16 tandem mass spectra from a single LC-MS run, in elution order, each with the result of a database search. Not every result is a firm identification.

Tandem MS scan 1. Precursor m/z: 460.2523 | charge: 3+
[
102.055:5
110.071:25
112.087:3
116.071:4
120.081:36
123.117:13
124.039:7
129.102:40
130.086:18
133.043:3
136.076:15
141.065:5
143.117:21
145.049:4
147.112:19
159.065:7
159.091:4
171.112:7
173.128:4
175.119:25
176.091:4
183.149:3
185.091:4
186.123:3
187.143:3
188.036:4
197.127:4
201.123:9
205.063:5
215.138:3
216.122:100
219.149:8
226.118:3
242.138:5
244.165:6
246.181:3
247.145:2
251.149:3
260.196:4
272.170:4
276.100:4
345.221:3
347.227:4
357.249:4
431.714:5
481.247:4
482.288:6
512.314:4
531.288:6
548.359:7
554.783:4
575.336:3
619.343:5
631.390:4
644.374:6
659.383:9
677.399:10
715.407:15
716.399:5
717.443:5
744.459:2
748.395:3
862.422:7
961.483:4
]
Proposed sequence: GIVFVNEHHLGR at M+1 [99%]
Modified residues: none
Chemical formula: C62H96N20O16
Monoisotopic mass: 1376.7313 Da
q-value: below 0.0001
Protein's organism: Mytilus edulis
Fragment ions: {"immonium E": 102.06, "immonium H": 110.07, "immonium R-NH3": 112.09, "immonium F": 120.08, "a2": 143.12, "b2": 171.11, "y1": 175.12, "y3": 345.22, "y7 2+": 431.71, "y8 2+": 481.25, "y4": 482.29, "y9 2+": 554.78, "y5": 619.34, "y6": 748.40, "y7": 862.42, "y8": 961.48}

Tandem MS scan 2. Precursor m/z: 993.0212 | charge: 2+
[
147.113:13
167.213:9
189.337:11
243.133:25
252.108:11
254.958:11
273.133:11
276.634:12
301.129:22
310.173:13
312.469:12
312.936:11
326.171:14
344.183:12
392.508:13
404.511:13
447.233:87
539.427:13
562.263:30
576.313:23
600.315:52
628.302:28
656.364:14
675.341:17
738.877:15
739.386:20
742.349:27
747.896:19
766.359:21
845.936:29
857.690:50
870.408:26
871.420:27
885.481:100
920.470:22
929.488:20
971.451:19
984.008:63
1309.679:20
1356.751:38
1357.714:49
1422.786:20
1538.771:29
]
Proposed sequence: LETFHNQTKPLIDHYK at M+1 [99%]
Modified residues: none
Chemical formula: C91H138N24O26
Monoisotopic mass: 1983.0214 Da
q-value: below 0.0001
Protein's organism: Mytilus edulis
Fragment ions: {"y1": 147.11, "b2": 243.13, "int(HN)": 252.11, "int(HY-CO)": 273.13, "int(HY)": 301.13, "y2": 310.17, "b3-H2O": 326.17, "b3": 344.18, "y3": 447.23, "y4": 562.26, "int(PLIDH)": 576.31, "a5": 600.32, "b5": 628.30, "y5": 675.34, "y12-NH3 2+": 738.88, "b6": 742.35, "b7": 870.41, "y7": 885.48, "b8": 971.45, "prec-NH3 2+": 984.01, "b11": 1309.68, "y11": 1356.75, "b12": 1422.79}

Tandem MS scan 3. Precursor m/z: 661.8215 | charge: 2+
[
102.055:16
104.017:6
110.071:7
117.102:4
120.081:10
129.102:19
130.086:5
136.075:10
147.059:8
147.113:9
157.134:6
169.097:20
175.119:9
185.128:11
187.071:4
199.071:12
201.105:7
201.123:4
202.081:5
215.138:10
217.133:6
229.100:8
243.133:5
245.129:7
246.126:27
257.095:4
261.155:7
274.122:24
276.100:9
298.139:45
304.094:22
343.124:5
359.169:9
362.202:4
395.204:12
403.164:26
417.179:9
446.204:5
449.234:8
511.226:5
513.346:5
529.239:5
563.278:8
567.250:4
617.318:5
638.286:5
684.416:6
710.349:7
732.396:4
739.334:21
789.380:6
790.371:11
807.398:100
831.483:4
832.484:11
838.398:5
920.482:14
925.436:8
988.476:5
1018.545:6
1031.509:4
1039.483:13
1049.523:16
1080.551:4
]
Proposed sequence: VC(+71.04)EIPFNSTNK [75%]
Fragment ions: {"immonium E": 102.06, "immonium F": 120.08, "y1-H2O": 129.10, "y1-NH3": 130.09, "y1": 147.11, "int(NS)": 202.08, "int(EI-CO)": 215.14, "int(PF-CO)": 217.13, "int(EI)": 243.13, "int(PF)": 245.13, "a2": 246.13, "y2": 261.16, "b2": 274.12, "int(C(+71.04)E-CO)": 276.10, "int(C(+71.04)E)": 304.09, "int(PFN)": 359.17, "y3": 362.20, "b3": 403.16, "int(C(+71.04)EI)": 417.18, "int(PFNS)": 446.20, "y4": 449.23, "y5": 563.28, "y6": 710.35, "y7-H2O": 789.38, "y7-NH3": 790.37, "y7": 807.40, "y8": 920.48, "y9-H2O": 1031.51, "y9": 1049.52}

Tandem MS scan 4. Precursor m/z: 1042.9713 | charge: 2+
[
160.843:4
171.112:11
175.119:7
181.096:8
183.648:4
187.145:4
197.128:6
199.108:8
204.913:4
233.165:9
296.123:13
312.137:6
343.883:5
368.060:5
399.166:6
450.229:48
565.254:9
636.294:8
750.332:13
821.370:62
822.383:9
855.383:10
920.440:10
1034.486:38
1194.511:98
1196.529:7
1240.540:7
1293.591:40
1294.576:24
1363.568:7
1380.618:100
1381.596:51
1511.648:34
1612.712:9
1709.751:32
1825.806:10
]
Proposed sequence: IFDPTMSVC(+57.02)NVANADSSTR [75%]
Fragment ions: {"int(VA)": 171.11, "y1": 175.12, "int(PT-H2O)": 181.10, "int(PT)": 199.11, "a2": 233.17, "y4": 450.23, "y5": 565.25, "y6": 636.29, "y7": 750.33, "y8": 821.37, "y16 2+": 855.38, "y9": 920.44, "y10": 1034.49, "y11": 1194.51, "y12": 1293.59, "y13-NH3": 1363.57, "y13": 1380.62, "y14": 1511.65, "y15": 1612.71, "y16": 1709.75}

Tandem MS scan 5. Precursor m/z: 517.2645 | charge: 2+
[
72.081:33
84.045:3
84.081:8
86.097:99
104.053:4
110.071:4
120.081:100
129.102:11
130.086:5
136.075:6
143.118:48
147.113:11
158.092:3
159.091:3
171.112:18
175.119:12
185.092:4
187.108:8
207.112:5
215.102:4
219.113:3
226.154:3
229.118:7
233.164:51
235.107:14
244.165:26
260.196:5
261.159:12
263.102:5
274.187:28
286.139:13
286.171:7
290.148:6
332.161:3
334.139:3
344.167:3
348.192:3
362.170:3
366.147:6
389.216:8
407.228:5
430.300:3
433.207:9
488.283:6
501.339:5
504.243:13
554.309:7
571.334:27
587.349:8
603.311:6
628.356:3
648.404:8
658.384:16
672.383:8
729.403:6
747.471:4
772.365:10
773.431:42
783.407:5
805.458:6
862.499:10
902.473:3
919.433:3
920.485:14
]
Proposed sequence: LFSFMYPK at M+1 [85%]
Modified residues: none
Chemical formula: C52H73N9O11S
Monoisotopic mass: 1031.5150 Da
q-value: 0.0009
Protein's organism: Mytilus edulis
Fragment ions: {"immonium K-NH3": 84.08, "immonium L/I": 86.10, "immonium M": 104.05, "immonium F": 120.08, "y1-H2O": 129.10, "y1-NH3": 130.09, "immonium Y": 136.08, "y1": 147.11, "int(FS-CO)": 207.11, "y2-H2O": 226.15, "a2": 233.16, "int(FS)": 235.11, "y2": 244.17, "b2": 261.16, "b3": 348.19, "int(SFM)": 366.15, "y3-H2O": 389.22, "y3": 407.23, "y6": 772.37, "y7": 919.43}

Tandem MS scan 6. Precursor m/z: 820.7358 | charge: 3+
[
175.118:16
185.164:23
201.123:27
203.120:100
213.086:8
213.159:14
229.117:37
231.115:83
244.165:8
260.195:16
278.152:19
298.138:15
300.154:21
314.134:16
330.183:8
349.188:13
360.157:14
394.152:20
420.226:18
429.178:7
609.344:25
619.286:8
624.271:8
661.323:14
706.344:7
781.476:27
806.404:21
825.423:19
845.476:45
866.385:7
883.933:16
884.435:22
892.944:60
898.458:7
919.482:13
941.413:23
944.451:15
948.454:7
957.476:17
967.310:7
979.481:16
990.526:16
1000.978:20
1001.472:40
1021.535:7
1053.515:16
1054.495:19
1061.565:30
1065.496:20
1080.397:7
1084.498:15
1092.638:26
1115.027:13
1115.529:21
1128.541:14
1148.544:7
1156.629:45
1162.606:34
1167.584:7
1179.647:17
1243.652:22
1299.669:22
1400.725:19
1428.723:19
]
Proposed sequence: VMVESEPTDATHTAALSAVEAAMK at M+1 [99%]
Modified residues: none
Chemical formula: C103H171N27O38S2
Monoisotopic mass: 2458.1720 Da
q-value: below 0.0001
Protein's organism: Mytilus edulis
Fragment ions: {"int(LS)": 201.12, "a2": 203.12, "int(VE)": 229.12, "b2": 231.12, "y2": 278.15, "int(AVE)": 300.15, "int(SEP)": 314.13, "b3": 330.18, "y3": 349.19, "int(MVE)": 360.16, "y4": 420.23, "y8": 806.40, "y18-H2O 2+": 883.93, "y18-NH3 2+": 884.44, "y18 2+": 892.94, "y9": 919.48, "y19-H2O 2+": 948.45, "y19 2+": 957.48, "y10": 990.53, "y20 2+": 1000.98, "y20 2+ 13C": 1001.47, "y11": 1061.57, "y21 2+": 1065.50, "y22 2+": 1115.03, "y22 2+ 13C": 1115.53, "y12": 1162.61, "y13": 1299.67, "y14": 1400.73}

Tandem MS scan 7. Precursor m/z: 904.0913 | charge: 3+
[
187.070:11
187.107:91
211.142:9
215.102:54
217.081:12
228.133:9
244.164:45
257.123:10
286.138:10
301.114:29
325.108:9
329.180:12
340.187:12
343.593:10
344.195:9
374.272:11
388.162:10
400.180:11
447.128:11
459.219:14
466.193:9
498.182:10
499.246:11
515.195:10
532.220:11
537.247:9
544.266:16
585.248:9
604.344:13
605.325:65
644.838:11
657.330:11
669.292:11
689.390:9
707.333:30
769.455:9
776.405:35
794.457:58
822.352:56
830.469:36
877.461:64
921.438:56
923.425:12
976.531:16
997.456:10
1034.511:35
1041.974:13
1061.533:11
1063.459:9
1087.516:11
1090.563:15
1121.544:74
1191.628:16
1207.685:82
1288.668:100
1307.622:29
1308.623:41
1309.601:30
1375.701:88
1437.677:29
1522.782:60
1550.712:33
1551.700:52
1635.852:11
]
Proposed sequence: DVADNLGDN(+0.98)C(+57.02)IFSPTNVTSEADVKK [75%]; or DVADN(+0.98)LGDNC(+57.02)IFSPTNVTSEADVKK [5%]; or DVADNLGDNC(+57.02)IFSPTNVTSEADVKK at M+1 [5%]
The extra dalton could be deamidation or an isotope peak.
Protein's organism: Mytilus edulis
Fragment ions, assuming the first: {"a2": 187.11, "b2": 215.10, "b3": 286.14, "int(ADN)": 301.11, "y3": 374.27, "int(VADN)": 400.18, "b5-NH3": 498.18, "y12 2+": 644.84, "y6": 689.39, "y7": 776.41, "y8": 877.46, "y9": 976.53, "y19 2+": 1041.97, "y10": 1090.56, "y11": 1191.63, "y12": 1288.67, "y13": 1375.70, "y14": 1522.78, "y15": 1635.85}

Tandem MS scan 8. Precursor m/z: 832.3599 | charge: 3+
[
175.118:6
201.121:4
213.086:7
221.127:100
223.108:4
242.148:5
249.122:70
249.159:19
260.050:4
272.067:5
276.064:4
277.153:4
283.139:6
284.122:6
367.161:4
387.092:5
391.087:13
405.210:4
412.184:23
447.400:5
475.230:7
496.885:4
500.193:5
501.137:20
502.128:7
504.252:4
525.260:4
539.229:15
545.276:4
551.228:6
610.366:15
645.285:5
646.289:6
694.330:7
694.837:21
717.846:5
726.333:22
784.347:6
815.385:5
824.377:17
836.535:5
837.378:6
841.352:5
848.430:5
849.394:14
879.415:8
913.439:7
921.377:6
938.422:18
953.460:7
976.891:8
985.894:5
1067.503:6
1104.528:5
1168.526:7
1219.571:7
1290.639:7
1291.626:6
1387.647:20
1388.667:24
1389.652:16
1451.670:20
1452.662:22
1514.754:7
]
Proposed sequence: TFYIQ(+0.98)C(+57.02)DDPADTDKWVNM(+15.99)MK [45%]; or TFYIQC(+57.02)DDPADTDKWVNM(+15.99)MK at M+1 [25%]; or TFYIQC(+57.02)DDPADTDKWVNMM(+15.99)K at M+1 [20%]
Protein's organism: Mytilus edulis
Fragment ions, assuming the first: {"int(DP)": 213.09, "a2": 221.13, "b2": 249.12, "int(YI-CO)": 249.16, "int(C(+57.02)D)": 276.06, "int(YI)": 277.15, "int(DPA)": 284.12, "b3": 412.18, "y4-CH4SO": 475.23, "y4": 539.23, "y12-CH4SO 2+": 694.33, "y12 2+": 726.33, "y6": 824.38, "y14 2+": 841.35, "y15 2+": 921.38, "y16-H2O 2+": 976.89, "y16 2+": 985.89, "y8": 1067.50, "y10-CH4SO": 1219.57, "y12": 1451.67, "y12 13C": 1452.66}

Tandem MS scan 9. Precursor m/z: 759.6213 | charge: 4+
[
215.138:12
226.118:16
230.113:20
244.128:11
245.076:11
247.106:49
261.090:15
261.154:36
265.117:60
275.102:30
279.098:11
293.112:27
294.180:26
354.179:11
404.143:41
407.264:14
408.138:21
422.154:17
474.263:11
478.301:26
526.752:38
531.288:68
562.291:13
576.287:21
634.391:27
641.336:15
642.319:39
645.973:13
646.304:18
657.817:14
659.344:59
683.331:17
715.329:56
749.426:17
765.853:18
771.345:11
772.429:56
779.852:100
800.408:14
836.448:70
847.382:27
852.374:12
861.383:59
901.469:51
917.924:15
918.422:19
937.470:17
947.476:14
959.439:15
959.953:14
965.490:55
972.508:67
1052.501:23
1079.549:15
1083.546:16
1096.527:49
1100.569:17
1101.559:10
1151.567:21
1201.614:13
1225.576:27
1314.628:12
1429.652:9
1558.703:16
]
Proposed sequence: SLDKNLEHDVYDEYLTQAEIQGNVNK [99%]
Modified residues: none
Chemical formula: C131H203N35O48
Monoisotopic mass: 3034.4520 Da
Precursor error: +1.4 ppm
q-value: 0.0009
Fragment ions: {"int(LT)": 215.14, "int(TQ)": 230.11, "y2-NH3": 244.13, "int(DE)": 245.08, "y2": 261.15, "int(EY-CO)": 265.12, "int(EY-H2O)": 275.10, "int(YD)": 279.10, "int(EY)": 293.11, "int(YDE)": 408.14, "y4": 474.26, "b9 2+": 526.75, "y5": 531.29, "b10 2+": 576.29, "y6-NH3": 642.32, "b16 3+": 645.97, "b16 3+ 13C": 646.30, "b11 2+": 657.82, "y6": 659.34, "b12 2+": 715.33, "b13-NH3 2+": 771.35, "y7": 772.43, "b13 2+": 779.85, "b7": 800.41, "b14-H2O 2+": 852.37, "b14 2+": 861.38, "y8": 901.47, "b15 2+": 917.92, "b15 2+ 13C": 918.42, "b8": 937.47, "b16-H2O 2+": 959.44, "y9": 972.51, "b9": 1052.50, "y10-NH3": 1083.55, "y10": 1100.57, "b10": 1151.57, "y11": 1201.61, "b11": 1314.63, "b12": 1429.65, "b13": 1558.70}

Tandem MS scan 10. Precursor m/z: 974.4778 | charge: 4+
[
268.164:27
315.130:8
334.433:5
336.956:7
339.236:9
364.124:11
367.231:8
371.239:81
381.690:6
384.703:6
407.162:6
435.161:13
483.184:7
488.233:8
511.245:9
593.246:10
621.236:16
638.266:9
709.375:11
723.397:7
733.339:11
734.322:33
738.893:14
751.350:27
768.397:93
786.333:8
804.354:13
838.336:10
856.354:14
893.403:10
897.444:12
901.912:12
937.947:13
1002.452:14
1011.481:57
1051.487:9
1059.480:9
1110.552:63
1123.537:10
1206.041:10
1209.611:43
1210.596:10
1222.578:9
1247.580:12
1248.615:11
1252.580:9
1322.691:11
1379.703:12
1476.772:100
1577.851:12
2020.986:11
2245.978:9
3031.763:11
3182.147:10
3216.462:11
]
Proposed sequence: QHDAWLPGDHSNFTPVAENLSTPGLVVNEPQGDPVR at M+1 [70%]; or QHDAWLPGDHSN(+0.98)FTPVAENLSTPGLVVNEPQGDPVR [10%]; or QHDAWLPGDHSNFTPVAEN(+0.98)LSTPGLVVNEPQGDPVR [5%]
The extra dalton could be deamidation or an isotope peak.
Fragment ions, assuming the first: {"int(LPG)": 268.16, "int(AEN)": 315.13, "b3-NH3": 364.12, "int(PGLV)": 367.23, "y3": 371.24, "y7 2+": 384.70, "b4-NH3": 435.16, "int(PVAEN)": 511.25, "b5-NH3": 621.24, "b5": 638.27, "b6-H2O": 733.34, "b6-NH3": 734.32, "y14 2+": 738.89, "b6": 751.35, "y7": 768.40, "b16-NH3 2+": 893.40, "y8": 897.44, "b16 2+": 901.91, "b9-H2O": 1002.45, "y9": 1011.48, "y10": 1110.55, "y11": 1209.61, "y12": 1322.69, "y13": 1379.70, "y14": 1476.77}

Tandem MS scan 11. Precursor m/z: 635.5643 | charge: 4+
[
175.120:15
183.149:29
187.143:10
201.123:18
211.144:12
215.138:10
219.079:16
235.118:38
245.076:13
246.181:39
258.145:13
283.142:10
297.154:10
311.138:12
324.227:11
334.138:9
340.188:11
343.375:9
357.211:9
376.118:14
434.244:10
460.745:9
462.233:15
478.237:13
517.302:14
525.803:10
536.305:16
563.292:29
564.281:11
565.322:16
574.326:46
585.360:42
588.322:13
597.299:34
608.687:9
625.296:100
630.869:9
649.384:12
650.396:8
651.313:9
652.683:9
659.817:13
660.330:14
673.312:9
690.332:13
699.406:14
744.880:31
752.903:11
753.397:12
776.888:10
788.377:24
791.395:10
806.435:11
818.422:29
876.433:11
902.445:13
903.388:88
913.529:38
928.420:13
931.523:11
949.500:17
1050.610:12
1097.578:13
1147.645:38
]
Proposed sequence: KGEFYYDMEDLPHTINPLEVK at M+1 [99%]
Modified residues: none
Chemical formula: C116H172N26O36S
Monoisotopic mass: 2537.2148 Da
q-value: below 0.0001
Protein's organism: Mytilus edulis
Fragment ions: {"int(LP-CO)": 183.15, "int(TI-CO)": 187.14, "int(LP)": 211.14, "int(TI)": 215.14, "int(PH)": 235.12, "int(ED)": 245.08, "y2": 246.18, "int(FY-CO)": 283.14, "b3-H2O": 297.15, "int(FY)": 311.14, "int(GEF)": 334.14, "int(PLE)": 340.19, "y3-H2O": 357.21, "int(DME)": 376.12, "b4": 462.23, "y9 2+": 525.80, "int(PHTIN)": 563.29, "y10-H2O 2+": 565.32, "y10 2+": 574.33, "y5": 585.36, "a5": 597.30, "b5": 625.30, "y11 2+": 630.87, "y6": 699.41, "y13 2+": 752.90, "y14 2+": 818.42, "b7": 903.39, "y8": 913.53, "y10": 1147.65}

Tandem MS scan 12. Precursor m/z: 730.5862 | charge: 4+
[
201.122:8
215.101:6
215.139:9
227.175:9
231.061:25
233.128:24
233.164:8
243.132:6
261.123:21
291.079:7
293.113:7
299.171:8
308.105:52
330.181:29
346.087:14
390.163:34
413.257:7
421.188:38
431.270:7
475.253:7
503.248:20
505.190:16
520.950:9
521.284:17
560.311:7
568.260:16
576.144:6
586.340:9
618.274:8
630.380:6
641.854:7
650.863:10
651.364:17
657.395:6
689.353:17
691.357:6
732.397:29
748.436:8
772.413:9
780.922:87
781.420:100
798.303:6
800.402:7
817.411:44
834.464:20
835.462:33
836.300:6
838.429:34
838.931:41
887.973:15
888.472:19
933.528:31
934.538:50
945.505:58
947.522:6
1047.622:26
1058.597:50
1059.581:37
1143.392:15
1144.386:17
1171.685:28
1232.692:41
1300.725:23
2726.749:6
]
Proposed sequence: FC(+57.02)LFDDDDDVDPYEILKQEEQKR at M+2 [99%]
Modified residues: carbamidomethylation on C2
Chemical formula: C127H189N31O46S
Monoisotopic mass: 2916.3124 Da
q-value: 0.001
Fragment ions: {"int(DV)": 215.10, "int(EI-CO)": 215.14, "int(IL)": 227.18, "int(DD)": 231.06, "int(PY-CO)": 233.13, "int(EI)": 243.13, "int(PY)": 261.12, "int(YE)": 293.11, "b2": 308.11, "int(DDD)": 346.09, "int(PYE)": 390.16, "b3": 421.19, "y3": 431.27, "int(PYEI)": 503.25, "int(DPYE)": 505.19, "y12 3+": 520.95, "y8-NH3 2+": 521.28, "y4": 560.31, "b4": 568.26, "y9 2+": 586.34, "y10-H2O 2+": 641.85, "y10 2+": 650.86, "y10 2+ 13C": 651.36, "y5": 689.35, "y11 2+": 732.40, "y12-NH3 2+": 772.41, "y12 2+": 780.92, "y12 2+ 13C": 781.42, "b6": 798.30, "y6-NH3": 800.40, "y6": 817.41, "y13 2+": 838.43, "y13 2+ 13C": 838.93, "y14 2+": 887.97, "y14 2+ 13C": 888.47, "y7": 945.51, "y8": 1058.60, "b9": 1143.39, "b9 13C": 1144.39, "y9": 1171.69, "y10": 1300.73}

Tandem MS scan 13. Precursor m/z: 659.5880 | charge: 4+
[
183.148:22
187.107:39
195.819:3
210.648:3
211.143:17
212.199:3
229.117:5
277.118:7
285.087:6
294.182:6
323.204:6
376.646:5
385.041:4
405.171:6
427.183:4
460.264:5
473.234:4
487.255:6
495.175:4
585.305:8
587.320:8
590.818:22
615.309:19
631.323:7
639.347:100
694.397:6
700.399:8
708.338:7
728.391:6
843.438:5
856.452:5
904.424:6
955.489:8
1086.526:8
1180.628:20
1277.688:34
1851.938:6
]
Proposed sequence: DVPIFEQINWDPPKEQLYQFK at M+1 [90%]
Modified residues: none
Chemical formula: C125H180N28O35
Monoisotopic mass: 2633.3166 Da
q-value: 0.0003
Protein's organism: Mytilus edulis
Fragment ions: {"int(PI-CO)": 183.15, "a2": 187.11, "int(PI)": 211.14, "int(FE)": 277.12, "y2": 294.18, "int(PIFE)": 487.26, "y4": 585.31, "y9 2+": 590.82, "y10 2+": 639.35, "y7": 955.49, "y9": 1180.63, "y10": 1277.69}

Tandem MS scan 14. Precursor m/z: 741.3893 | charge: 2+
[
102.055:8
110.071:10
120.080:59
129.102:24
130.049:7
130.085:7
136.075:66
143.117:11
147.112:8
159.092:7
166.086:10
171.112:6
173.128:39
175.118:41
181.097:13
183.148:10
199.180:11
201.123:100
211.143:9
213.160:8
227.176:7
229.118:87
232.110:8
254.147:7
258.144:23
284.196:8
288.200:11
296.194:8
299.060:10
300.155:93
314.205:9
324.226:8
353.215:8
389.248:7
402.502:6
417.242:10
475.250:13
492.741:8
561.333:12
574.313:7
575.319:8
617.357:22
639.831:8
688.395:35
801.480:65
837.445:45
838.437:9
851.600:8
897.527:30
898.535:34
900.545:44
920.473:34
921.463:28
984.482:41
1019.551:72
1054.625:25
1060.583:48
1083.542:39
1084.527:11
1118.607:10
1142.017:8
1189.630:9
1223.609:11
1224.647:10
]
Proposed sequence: SGLYC(+57.02)VLATVLER at M+1 [45%]; or SGLYC(+57.02)VLATVIER at M+1 [45%]
These differ only by I and L, which have the same mass.
Fragment ions, assuming the first: {"immonium E": 102.06, "immonium Y": 136.08, "y1": 175.12, "b3": 258.14, "int(VLA)": 284.20, "int(TVL-H2O)": 296.19, "int(TVL)": 314.21, "y3": 417.24, "y5": 617.36, "y6": 688.40, "y7": 801.48, "y8": 900.55, "y9": 1060.58}

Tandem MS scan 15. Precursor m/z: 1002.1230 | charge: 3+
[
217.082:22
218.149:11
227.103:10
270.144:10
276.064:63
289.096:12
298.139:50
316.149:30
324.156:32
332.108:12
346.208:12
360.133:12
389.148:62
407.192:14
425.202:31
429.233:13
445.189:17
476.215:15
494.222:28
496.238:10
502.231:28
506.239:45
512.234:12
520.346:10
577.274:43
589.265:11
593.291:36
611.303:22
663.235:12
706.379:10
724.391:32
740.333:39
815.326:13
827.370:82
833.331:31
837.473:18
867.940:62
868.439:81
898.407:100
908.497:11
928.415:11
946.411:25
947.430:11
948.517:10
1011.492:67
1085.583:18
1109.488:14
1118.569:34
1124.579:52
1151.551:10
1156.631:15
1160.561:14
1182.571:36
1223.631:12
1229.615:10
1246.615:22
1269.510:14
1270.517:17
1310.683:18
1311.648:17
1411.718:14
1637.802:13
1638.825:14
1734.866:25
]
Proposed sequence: DC(+57.02)ILSDEIYC(+57.02)PPETSVLLASYAC(+57.02)QAK at M+1 [90%]
Modified residues: carbamidomethylation on C2, carbamidomethylation on C10 and carbamidomethylation on C23
Chemical formula: C129H203N31O45S3
Monoisotopic mass: 3002.3711 Da
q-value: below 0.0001
Protein's organism: Mytilus edulis
Fragment ions: {"y2": 218.15, "int(PE)": 227.10, "b2": 276.06, "int(C(+57.02)Q)": 289.10, "int(LSD-H2O)": 298.14, "int(LSD)": 316.15, "int(PPE)": 324.16, "int(SDE)": 332.11, "y3": 346.21, "int(AC(+57.02)Q)": 360.13, "b3": 389.15, "int(PPET)": 425.20, "int(ILSD)": 429.23, "int(LSDE)": 445.19, "b4": 502.23, "y4": 506.24, "int(PPETS)": 512.23, "y5": 577.27, "b5": 589.27, "int(PPETSV)": 611.30, "y6": 740.33, "b7-H2O": 815.33, "y7": 827.37, "b7": 833.33, "y16 2+": 867.94, "y16 2+ 13C": 868.44, "y8": 898.41, "b8-H2O": 928.42, "b8": 946.41, "y9": 1011.49, "b9": 1109.49, "y10": 1124.58, "y11": 1223.63, "b10": 1269.51, "b10 13C": 1270.52, "y12": 1310.68, "y13": 1411.72, "y15": 1637.80, "y16": 1734.87}

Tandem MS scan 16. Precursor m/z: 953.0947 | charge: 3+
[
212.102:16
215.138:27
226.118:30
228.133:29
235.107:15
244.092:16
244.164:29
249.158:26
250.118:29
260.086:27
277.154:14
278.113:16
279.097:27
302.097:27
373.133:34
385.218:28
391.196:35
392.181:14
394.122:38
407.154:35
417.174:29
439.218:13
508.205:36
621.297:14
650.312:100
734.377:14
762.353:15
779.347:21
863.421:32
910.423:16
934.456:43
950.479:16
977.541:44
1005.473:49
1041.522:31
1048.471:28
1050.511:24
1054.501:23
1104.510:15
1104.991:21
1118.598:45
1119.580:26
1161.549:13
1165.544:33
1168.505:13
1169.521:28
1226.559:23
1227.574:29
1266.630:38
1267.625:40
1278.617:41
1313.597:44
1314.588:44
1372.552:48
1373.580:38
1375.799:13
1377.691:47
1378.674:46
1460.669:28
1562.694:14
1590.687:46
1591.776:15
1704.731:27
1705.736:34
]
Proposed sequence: AADDYLLN(+0.98)YLDEFSGDKFEPNYEK [80%]
Fragment ions: {"int(SGD)": 260.09, "int(ADD)": 302.10, "b4": 373.13, "int(DKF)": 391.20, "int(DYL)": 392.18, "int(DDY)": 394.12, "int(NYE)": 407.15, "y3": 439.22, "y5": 650.31, "b7": 762.35, "y6": 779.35, "y17 2+": 1048.47, "y8": 1054.50, "y18 2+": 1104.99, "y19 2+": 1161.55, "y10": 1226.56, "y11": 1313.60, "y12": 1460.67, "y14": 1704.73, "y14 13C": 1705.74}

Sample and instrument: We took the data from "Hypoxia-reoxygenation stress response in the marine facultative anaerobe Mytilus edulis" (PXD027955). Species: Mytilus edulis. Sample details: material: digestive gland mitochondria; extract: phosphoprotein enrichment; treatment: hypoxia-reoxygenation (10 min anoxia, 15 min reoxygenation). Proteins were subjected to digestion with trypsin. Recorded on Q Exactive.